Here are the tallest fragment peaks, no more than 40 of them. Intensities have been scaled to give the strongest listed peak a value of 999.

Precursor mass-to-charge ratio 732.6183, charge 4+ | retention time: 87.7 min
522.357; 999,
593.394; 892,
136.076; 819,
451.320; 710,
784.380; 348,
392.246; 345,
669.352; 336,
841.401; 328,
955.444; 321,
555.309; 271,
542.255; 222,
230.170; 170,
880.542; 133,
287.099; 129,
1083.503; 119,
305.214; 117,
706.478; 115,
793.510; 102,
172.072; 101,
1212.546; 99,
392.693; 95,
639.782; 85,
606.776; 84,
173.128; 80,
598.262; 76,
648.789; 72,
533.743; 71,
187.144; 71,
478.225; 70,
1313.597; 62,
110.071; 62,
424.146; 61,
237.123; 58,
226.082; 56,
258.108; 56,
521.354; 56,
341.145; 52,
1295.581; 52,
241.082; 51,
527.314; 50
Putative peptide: (tmtpro)-SYNDGNQETLNGDATYSSLAAK(tmtpro)
Estimated probability: 0.99
Other possibilities: nothing close
Modifications: a TMTpro tag on the N-terminus and a TMTpro tag on K22; Elemental formula: C112[13C]14H197N29[15N]4O46; Monoisotopic mass: 2926.4442 Da; Precursor error: -0.0 ppm; Intensity explained: 81%; Bond coverage: 15 of 21; Neutral mass: 2926.444 Da; Order not fixed by the main ion series: L10-Y16
Explained peaks: 136.076 is Imm-Y, 172.072 is int. GN, 258.108 is int. QE, 287.099 is int. NDG, 305.214 is intact tag, 392.246 is b1, 451.320 is y1, 522.357 is y2, 527.314 is a2, 555.309 is b2, 593.394 is y3, 669.352 is b3, 706.478 is y4, 784.380 is b4, 793.510 is y5, 841.401 is b5, 880.542 is y6, 955.444 is b6, 1083.503 is b7, 1212.546 is b8, 1295.581 is b9-H2O, 1313.597 is b9

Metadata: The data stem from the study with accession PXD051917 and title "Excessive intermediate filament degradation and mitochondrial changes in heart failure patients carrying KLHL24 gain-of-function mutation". Sample: Homo sapiens. Protease for the digest: trypsin. Recorded with HCD fragmentation (instrument: Orbitrap Exploris 480).